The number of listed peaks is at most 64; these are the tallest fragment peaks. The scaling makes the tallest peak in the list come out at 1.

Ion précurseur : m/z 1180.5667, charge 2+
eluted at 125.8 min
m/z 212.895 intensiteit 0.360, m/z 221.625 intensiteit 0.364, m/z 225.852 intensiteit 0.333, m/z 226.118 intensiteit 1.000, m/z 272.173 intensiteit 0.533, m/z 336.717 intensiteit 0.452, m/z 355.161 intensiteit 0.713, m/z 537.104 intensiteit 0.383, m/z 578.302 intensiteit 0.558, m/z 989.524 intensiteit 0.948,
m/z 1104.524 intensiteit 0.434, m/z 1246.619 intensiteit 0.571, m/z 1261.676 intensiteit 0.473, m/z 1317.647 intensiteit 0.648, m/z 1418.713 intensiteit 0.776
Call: SVSPQEQDATAAADGVAAMTGAVGR (uncertain, 60%)
Precursor neutral mass: 2359.119 Da
Matched peaks: y11+ (989.524), y16+ (1418.713), int PQE (355.161), y15+ (1317.647), y14+ (1246.619)

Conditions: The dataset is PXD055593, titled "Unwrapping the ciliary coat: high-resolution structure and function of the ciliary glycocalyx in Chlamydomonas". Organism(s): Chlamydomonas reinhardtii. Sample conditions: strain: M32; genotype: wild type; material: isolated cilia. The protease here was trypsin. Acquisition details: instrument Q Exactive HF, fragmentation HCD.